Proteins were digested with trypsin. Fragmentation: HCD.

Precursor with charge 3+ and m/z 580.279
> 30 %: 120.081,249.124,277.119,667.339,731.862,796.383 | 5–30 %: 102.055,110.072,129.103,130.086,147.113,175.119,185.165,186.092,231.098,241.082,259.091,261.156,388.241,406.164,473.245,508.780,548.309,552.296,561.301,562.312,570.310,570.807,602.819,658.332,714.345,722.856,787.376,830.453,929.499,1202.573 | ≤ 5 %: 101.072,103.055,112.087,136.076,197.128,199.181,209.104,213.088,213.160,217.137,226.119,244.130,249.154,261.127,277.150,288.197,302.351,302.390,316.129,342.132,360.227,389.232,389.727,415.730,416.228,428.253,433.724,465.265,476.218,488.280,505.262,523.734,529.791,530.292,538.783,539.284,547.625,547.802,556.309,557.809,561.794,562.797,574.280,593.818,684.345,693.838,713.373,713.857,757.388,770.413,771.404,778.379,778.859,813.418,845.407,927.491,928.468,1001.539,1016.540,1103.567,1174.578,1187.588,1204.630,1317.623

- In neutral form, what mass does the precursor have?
  From (m/z − 1.00728) × 3 we get 1737.815 Da.

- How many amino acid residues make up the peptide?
  Residue count: 15.

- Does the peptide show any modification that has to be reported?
  Negative.

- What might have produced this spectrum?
  FEEETSSVGREQVNK
Estimated confidence: 99%

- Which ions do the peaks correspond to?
  * 147.113 = y1 +K
* 261.156 = y2 +N
* 360.227 = y3 +V
* 488.280 = y4 +Q
* 830.453 = y7 +GRE
* 415.730 = y7++
* 465.265 = y8++ +V
* 1016.540 = y9 +S
* 508.780 = y9++
* 1103.567 = y10 +S
* 552.296 = y10++
* 1204.630 = y11 +T
* 602.819 = y11++
* 667.339 = y12++ +E
* 731.862 = y13++ +E
* 796.383 = y14++ +E
* 277.119 = b2 +FE
* 406.164 = b3 +E
* 129.103 = y1-H2O
* 130.086 = y1-NH3
* 244.130 = y2-NH3
* 813.418 = y7-NH3
* 1187.588 = y11-NH3
* 593.818 = y11-H2O++
* 658.332 = y12-H2O++
* 722.856 = y13-H2O++
* 787.376 = y14-H2O++
* 249.124 = a2
* 574.280 = precursor-H2O+++
* 213.088 = ET-H2O internal
* 231.098 = ET internal
* 241.082 = EE-H2O internal
* 259.091 = EE internal
* 101.072 = imm(Q)
* 102.055 = imm(E)
* 112.087 = imm(R-NH3)
* 120.081 = imm(F)

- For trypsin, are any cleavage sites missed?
  Number missed: 1, directly after R10.

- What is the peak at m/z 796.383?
  The peak at m/z 796.383 belongs to y14++, i.e. the last 14 residues (EEETSSVGREQVNK), charge 2+.